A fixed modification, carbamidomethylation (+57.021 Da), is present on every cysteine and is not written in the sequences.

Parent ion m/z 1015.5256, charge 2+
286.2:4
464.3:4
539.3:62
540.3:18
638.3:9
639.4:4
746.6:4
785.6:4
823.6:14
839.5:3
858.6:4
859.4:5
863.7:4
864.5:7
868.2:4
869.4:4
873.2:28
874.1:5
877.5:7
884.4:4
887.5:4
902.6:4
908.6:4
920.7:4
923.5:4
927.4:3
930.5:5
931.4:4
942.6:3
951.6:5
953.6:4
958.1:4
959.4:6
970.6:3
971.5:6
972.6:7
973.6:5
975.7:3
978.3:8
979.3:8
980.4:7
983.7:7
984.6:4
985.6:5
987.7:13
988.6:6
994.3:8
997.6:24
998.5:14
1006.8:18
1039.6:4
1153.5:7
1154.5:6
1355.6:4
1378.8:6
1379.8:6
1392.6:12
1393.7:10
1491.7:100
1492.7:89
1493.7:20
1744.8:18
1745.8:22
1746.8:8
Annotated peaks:
1491.7 → b13
1492.7 → b13 iso1
539.3 → y6
873.2 → b16++
1745.8 → b16 iso1
1744.8 → b16
1006.8 → p-H2O++
540.3 → y6 iso1
823.6 → b15++
1392.6 → b12
1393.7 → b12 iso1
638.3 → y7
877.5 → y10
1153.5 → b9
1154.5 → b9 iso1
1039.6 → b8
639.4 → y7 iso1
286.2 → y3
Ranking:
1. VHYYIFTDNPAAVPGVPLG, very likely, 90%
PTMs: none; Calculated mass: 2029.0309 Da; Error: +2.8 ppm; Explained intensity: 61%; Observed mass: 2029.037 Da; Order not shown by the fragments: V1-D8, P10-A12, P14-G15, P17-G19

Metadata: Conditions of this sample: run type: standard; material: synthetic tryptic peptide pool. Spectra were acquired by CID fragmentation; the instrument was Orbitrap Fusion ETD. The fragment scans are low resolution (about ±0.5 m/z). These are synthetic peptides, not a digest.